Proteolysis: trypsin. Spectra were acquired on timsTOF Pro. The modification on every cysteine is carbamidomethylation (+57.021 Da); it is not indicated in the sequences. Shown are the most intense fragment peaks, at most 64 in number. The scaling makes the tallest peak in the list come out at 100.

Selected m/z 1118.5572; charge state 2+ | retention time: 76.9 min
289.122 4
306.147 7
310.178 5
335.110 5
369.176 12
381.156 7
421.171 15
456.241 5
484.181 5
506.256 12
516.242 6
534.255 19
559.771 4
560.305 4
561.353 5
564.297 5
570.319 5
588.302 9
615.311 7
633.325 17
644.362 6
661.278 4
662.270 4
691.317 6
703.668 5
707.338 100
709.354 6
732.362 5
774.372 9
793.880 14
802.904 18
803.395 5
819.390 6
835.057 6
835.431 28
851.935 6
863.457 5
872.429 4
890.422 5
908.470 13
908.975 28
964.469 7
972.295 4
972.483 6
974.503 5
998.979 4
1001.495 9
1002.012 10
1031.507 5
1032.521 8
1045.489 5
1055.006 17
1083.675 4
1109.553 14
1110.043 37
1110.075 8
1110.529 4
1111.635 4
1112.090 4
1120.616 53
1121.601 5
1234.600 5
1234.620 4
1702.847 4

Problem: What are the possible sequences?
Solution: SFADLVGEALNFHKPGENYK
Estimated probability: 99%

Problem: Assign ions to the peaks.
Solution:
ion	m/z
y2	310.178
y6	707.338
y7	835.431
y8	972.483
y12(2+)	709.354
y15	1702.847
y15(2+)	851.935
y16(2+)	908.470
y18(2+)	1001.495
b3	306.147
b4	421.171
b5	534.255
b6	633.325
b8	819.390
b9	890.422
b19(2+)	1045.489
y14-NH3(2+)	793.880
b5-H2O	516.242
b6-H2O	615.311
b9-H2O	872.429
a5	506.256
parent-H2O(2+)	1109.553
parent-NH3(2+)	1110.043
y16(2+) M+1	908.975

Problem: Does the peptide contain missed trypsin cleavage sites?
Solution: No, none.

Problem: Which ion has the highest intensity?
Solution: Identity of m/z 707.338: y6 - the last 6 residues (PGENYK), charge 1+.